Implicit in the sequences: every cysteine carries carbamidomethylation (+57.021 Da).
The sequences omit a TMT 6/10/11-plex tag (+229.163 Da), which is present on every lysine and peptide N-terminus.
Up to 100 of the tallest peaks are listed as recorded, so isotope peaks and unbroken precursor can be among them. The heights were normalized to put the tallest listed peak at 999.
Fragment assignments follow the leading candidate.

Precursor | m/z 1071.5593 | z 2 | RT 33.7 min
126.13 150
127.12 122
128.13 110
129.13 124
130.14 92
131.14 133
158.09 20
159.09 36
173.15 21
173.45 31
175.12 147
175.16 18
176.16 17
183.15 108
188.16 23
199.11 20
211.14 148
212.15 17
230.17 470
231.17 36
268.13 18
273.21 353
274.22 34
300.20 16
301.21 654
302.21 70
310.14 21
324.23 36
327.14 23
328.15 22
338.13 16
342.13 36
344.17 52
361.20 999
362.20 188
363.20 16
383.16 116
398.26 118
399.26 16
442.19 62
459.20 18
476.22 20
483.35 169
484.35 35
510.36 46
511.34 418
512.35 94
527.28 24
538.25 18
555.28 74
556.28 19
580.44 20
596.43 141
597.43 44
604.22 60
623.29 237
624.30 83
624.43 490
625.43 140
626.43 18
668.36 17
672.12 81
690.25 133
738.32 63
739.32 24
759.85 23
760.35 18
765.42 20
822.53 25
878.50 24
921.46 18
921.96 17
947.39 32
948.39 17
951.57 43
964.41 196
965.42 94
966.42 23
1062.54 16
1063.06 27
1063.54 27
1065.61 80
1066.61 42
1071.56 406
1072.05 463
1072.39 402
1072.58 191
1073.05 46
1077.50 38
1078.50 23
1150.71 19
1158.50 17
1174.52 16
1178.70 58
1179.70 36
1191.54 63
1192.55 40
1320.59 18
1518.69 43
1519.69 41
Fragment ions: 175.12 y1+, 361.20 y2+, 476.22 y3+, 623.29 y4+, 738.32 y5+, 964.41 y7+, 1077.50 y8+, 1191.54 y9+, 1320.59 y10+, 1518.69 y12+, 759.85 y12++, 921.46 y15++, 301.21 b1+, 398.26 b2+, 511.34 b3+, 624.43 b4+, 822.53 b6+, 951.57 b7+, 1065.61 b8+, 1178.70 b9+, 158.09 y1-NH3+, 344.17 y2-NH3+, 459.20 y3-NH3+, 947.39 y7-NH3+, 1174.52 y9-NH3+, 273.21 a1+, 483.35 a3+, 596.43 a4+, 1062.54 parent-H2O++, 1071.56 parent++, 183.15 int(PI-CO), 199.11 int(PT), 211.14 int(PI), 310.14 int(PTE-H2O), 324.23 int(PIL), 328.15 int(PTE), 342.13 int(PED), 442.19 int(PTEN), 555.28 int(PTENL), 604.22 int(PEDFD), 159.09 immonium W, 230.17 cleaved tag, 126.13 reporter, 127.12 reporter, 128.13 reporter, 129.13 reporter, 130.14 reporter, 131.14 reporter, 212.15 int(PI) iso1, 231.17 cleaved tag iso1, 274.22 a1+ iso1, 302.21 b1+ iso1, 362.20 y2+ iso1, 363.20 y2+ iso2, 399.26 b2+ iso1, 484.35 a3+ iso1, 512.35 b3+ iso1, 556.28 int(PTENL) iso1, 597.43 a4+ iso1, 624.30 y4+ iso1, 625.43 b4+ iso1, 626.43 b4+ iso2, 739.32 y5+ iso1, 760.35 y12++ iso1, 921.96 y15++ iso1, 948.39 y7-NH3+ iso1, 965.42 y7+ iso1, 966.42 y7+ iso2, 1066.61 b8+ iso1, 1072.05 parent++ iso1, 1078.50 y8+ iso1, 1179.70 b9+ iso1, 1192.55 y9+ iso1, 1519.69 y12+ iso1
Plausible peptides: {"APILPTENLPEDFDWR": "very high"}
Precursor mass error: +2.1 ppm
Share of listed intensity explained: 86%
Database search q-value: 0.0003
Measured neutral mass: 2141.104 Da

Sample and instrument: Sample source (organism): Arabidopsis thaliana. Experimental condition: material: seedling. Digest: trypsin. Instrument: Q Exactive; fragmentation: HCD.